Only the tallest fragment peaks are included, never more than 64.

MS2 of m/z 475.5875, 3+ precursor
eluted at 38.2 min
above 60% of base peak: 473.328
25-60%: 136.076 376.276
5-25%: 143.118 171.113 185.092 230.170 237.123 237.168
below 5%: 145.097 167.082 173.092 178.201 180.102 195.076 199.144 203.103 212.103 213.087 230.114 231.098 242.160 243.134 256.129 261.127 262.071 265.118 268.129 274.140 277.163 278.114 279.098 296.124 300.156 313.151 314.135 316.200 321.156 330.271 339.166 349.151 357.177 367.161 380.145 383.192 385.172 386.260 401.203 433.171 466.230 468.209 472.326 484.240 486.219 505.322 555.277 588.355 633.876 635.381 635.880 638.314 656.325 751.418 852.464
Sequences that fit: {"GLETTATYDPK(tmt)": "99%"}
Chemical formula: C60[13C]4H102N13[15N]O22; Theoretical neutral mass: 1423.7398 Da; Mass error: +0.6 ppm; Neutral mass: 1423.741 Da; Order not shown by the fragments: G1-L2, T5-A6
Labelled peaks: y1 = 376.276 | y2 = 473.328 | y2 2+ = 237.168 | y3 = 588.355 | y4 = 751.418 | y5 = 852.464 | b2 = 171.113 | b3 = 300.156 | b4 = 401.203 | b4-H2O = 383.192 | b5-H2O = 484.240 | b6-H2O = 555.277 | b7-H2O = 656.325 | a2 = 143.118 | internal TA-CO = 145.097 | internal TA = 173.092 | internal DP-CO = 185.092 | internal TT = 203.103 | internal DP = 213.087 | internal ET = 231.098 | internal TY-CO = 237.123 | internal LE = 243.134 | internal TTA-H2O = 256.129 | internal TY = 265.118 | internal TTA = 274.140 | internal YD = 279.098 | internal TYD = 380.145 | Imm-Y = 136.076 | tag ion = 230.170

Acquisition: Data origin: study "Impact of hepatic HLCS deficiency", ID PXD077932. Organism(s): Mus musculus. Sample details: run type: fraction series; material: liver; genotype: Hlcs floxed; time: 24 h fasted; tmt mix: eGFP-injected control and iCre-injected Hlcs liver knockout; fraction: 7. The sample was digested using trypsin. Peptides were fragmented with HCD and the spectra were recorded on Orbitrap Fusion Lumos.